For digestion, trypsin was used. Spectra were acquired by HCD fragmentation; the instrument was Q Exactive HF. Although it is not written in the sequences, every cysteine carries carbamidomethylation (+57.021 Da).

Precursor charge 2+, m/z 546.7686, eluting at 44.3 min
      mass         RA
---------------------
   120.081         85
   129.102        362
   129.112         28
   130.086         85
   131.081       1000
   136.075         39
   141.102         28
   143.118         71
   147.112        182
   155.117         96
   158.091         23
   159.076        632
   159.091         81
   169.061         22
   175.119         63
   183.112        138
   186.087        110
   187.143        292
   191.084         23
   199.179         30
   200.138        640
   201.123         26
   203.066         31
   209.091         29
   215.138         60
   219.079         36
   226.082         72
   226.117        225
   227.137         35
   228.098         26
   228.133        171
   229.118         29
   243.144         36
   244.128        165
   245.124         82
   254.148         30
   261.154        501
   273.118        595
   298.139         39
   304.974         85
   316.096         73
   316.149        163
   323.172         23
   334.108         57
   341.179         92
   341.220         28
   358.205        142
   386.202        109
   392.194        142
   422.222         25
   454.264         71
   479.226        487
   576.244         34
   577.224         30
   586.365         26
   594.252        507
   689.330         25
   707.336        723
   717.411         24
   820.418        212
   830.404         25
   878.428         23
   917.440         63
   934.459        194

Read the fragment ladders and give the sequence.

With a charge of 2+, the precursor at m/z 546.7686 amounts to 1091.523 Da as a neutral molecule.

y ladder from the C-terminus, baseline water + proton = 19.018:
y1 147.112: +128.094 = K
y2 261.154: +114.042 = N
y3 392.194: +131.040 = M
y4 479.226: +87.032 = S
y5 594.252: +115.026 = D
y6 707.336: +113.084 = L/I
y7 820.418: +113.082 = L/I
y8 934.459: +114.041 = N
Mass difference, last y ion to MH+: 158.07 = a gap, perhaps A + S, or G + T

b ladder, starting at 1.007 for a proton, read from the N-terminus:
b2 159.076: +158.069 = a gap, perhaps A + S, or G + T
b3 273.118: +114.042 = N
b4 386.202: +113.084 = L/I

Sequence with mass gaps: [158.069]NLLDSMNK. L stands for leucine or isoleucine, which have the same mass.

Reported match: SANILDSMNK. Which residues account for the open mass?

SA accounts for the 158.069 gap (calc. 158.069).
The whole peptide comes to 1091.528 Da, against 1091.523 measured.

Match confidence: very high, 99%
Annotated peaks:
a2 131.081
y6 707.336
int(NI-CO) 200.138
b2 159.076
b3 273.118
y5 594.252
y2 261.154
y4 479.226
y1-H2O 129.102
y7 820.418
y8 934.459
y1 147.112
int(NI) 228.133
y2-NH3 244.128
int(LDS) 316.149
a4 358.205
y3 392.194
int(AN) 186.087
b4 386.202
y1-NH3 130.086
a3 245.124
y8-NH3 917.440
int(LDS-H2O) 298.139
y2-H2O 243.144
int(SM) 219.079
y5-H2O 576.244
int(DS) 203.066
y5-NH3 577.224
int(LD) 229.118
int(LD-CO) 201.123
y6-H2O 689.330
int(SM-CO) 191.084
int(AN-CO) 158.091